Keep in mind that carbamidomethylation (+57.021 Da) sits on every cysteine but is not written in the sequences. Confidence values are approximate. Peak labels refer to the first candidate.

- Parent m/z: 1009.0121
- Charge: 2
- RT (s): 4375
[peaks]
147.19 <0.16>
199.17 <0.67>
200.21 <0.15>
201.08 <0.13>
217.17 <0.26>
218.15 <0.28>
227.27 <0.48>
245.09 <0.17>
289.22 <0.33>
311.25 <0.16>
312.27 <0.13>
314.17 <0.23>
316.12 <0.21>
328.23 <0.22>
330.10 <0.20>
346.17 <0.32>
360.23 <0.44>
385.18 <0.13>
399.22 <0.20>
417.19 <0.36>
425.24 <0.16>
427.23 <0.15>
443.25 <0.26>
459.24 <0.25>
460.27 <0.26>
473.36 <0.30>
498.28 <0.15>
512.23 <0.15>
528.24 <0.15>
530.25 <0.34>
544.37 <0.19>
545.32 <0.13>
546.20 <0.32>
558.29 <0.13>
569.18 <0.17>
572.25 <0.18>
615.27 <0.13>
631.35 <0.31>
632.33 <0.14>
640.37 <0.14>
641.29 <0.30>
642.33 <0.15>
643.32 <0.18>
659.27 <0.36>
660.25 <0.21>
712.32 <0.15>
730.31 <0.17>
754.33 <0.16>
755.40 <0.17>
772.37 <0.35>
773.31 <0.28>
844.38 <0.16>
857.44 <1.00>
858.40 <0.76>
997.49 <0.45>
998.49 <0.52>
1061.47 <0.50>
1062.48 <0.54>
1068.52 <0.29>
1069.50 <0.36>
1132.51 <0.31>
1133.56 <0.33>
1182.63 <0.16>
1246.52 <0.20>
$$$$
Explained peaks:
y1 +K 147.19
y2 +A 218.15
y3 +A 289.22
y4 +A 360.23
y5 +L 473.36
y6 +A 544.37
y7 +S 631.35
y9 +PE 857.44
y11 +GM(+15.99) 1061.47
y12 +A 1132.51
b2 +LI 227.27
b3 +T 328.23
b4 +D 443.25
b5 +E 572.25
b6 +A 643.32
b7 +E 772.37
b4-H2O 425.24
b7-H2O 754.33
a2 199.17
a6 615.27
y7+i 632.33
Possible identities:
- LITDEAELAGM(+15.99)PESALAAAK, 99%
Theoretical neutral mass: 2016.0085 Da
Precursor mass error: +0.6 ppm
Matched intensity: 39%

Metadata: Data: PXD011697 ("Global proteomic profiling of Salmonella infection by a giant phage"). The sample was prepared from Salmonella phage SPN3US. Sample conditions: material: cells; medium: M9CA medium with glucose. Protease: trypsin. Recorded on Orbitrap Fusion Lumos. Fragment masses are of low resolution, good to about 0.5 m/z.